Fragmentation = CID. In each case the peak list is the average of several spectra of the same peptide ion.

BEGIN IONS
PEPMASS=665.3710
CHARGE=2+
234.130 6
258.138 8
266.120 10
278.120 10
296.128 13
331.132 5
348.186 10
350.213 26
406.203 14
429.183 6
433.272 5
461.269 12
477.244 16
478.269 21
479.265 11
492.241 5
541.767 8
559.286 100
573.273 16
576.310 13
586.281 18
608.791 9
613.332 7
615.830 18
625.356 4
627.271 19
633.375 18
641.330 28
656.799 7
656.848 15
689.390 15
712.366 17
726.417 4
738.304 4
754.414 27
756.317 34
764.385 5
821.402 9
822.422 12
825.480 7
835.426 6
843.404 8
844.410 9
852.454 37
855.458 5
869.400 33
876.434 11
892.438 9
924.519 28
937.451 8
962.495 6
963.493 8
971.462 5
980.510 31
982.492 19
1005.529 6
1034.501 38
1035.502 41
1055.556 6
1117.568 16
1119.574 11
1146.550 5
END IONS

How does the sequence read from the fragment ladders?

A precursor at m/z 665.3710 with charge 2+ means a neutral mass of 1328.727 Da.

y ladder, read from the C-terminal end, beginning with water plus a proton (19.018):
y? 406.203: +387.185 = an unresolved gap
y? 477.244: +71.041 = A
y? 576.310: +99.066 = V
y? 689.390: +113.080 = L/I
y? 852.454: +163.064 = Y
y? 980.510: +128.056 = Q
y? 1117.568: +137.058 = H
From the end of the y ladder to the whole peptide (MH+): 212.17 = a gap that fits L/I + V (order open)

Take a proton (1.007) as the start and read the b series from the N-terminus:
b? 350.213: +349.206 = an unresolved gap
b? 478.269: +128.056 = Q
b? 641.330: +163.061 = Y
b? 754.414: +113.084 = L/I
b? 924.519: +170.105 = a gap that fits A + V, or G + L/I (order open)
b? 1055.556: +131.037 = M
From the last b ion to the whole peptide (MH+, less water): 256.17 = a gap that fits K + Q (order open)

The steps fix [212.17 Da]HQYLVAM[256.17 Da], where a mass stands for residues that they leave open. I and L are not distinguished.

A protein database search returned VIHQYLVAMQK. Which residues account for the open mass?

The gap of 212.17 is VI, calculated 212.152.
The gap of 256.17 is QK, calculated 256.154.
Calculated mass 1328.727 Da; observed 1328.727 Da.

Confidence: secure, 99%
Peak assignments: y(3)+ (406.20), y(4)+ (477.24), y(5)+ (576.31), y(6)+ (689.39), y(7)+ (852.45), y(8)+ (980.51), y(9)+ (1117.57), y(9)++ (559.29), y(10)++ (615.83), b(3)+ (350.21), b(4)+ (478.27), b(5)+ (641.33), b(6)+ (754.41), b(8)+ (924.52), b(9)+ (1055.56), y(2)-NH3+ (258.14), y(7)-NH3+ (835.43), y(8)-NH3+ (963.49), a(5)+ (613.33), a(6)+ (726.42), parent-NH3++ (656.85), int(HQ) (266.12), int(HQY) (429.18), b(4)+ isotope (479.27)